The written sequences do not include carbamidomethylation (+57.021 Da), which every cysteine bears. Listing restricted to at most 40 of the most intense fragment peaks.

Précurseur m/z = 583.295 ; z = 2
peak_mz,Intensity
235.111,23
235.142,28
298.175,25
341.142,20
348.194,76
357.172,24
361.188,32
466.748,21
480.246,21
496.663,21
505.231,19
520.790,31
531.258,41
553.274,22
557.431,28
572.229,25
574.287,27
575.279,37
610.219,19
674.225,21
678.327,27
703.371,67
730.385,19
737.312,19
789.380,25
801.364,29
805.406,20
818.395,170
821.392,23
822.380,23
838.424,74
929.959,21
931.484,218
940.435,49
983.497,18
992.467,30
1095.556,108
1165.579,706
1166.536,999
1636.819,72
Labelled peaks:
361.188: y3
703.371: y5
818.395: y6
931.484: y7
235.111: b2
348.194: b3
805.406: b6
801.364: y6-NH3
574.287: precursor-H2O²⁺
1165.579: precursor
Assignment: AYLDQK[hydroxyisobutyryl]GER (0.90)
Explained intensity: 42%
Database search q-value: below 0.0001
Neutral mass: 1164.575 Da
Order taken from the database: A1-Y2, Q5-K6, G7-R9

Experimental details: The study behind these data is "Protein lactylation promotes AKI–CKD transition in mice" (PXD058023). The analysed material came from Mus musculus. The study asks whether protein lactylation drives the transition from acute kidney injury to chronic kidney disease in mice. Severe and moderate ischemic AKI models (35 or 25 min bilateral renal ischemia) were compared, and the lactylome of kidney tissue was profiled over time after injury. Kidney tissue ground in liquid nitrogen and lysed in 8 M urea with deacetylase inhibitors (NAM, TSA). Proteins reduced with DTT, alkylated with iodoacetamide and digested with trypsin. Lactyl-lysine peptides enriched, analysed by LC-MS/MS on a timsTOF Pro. Conditions of this sample: material: kidney. Digested with trypsin. Note that the instrument was timsTOF Pro. Multiply charged fragments may be listed at their singly charged m/z, since the data were charge-deconvoluted.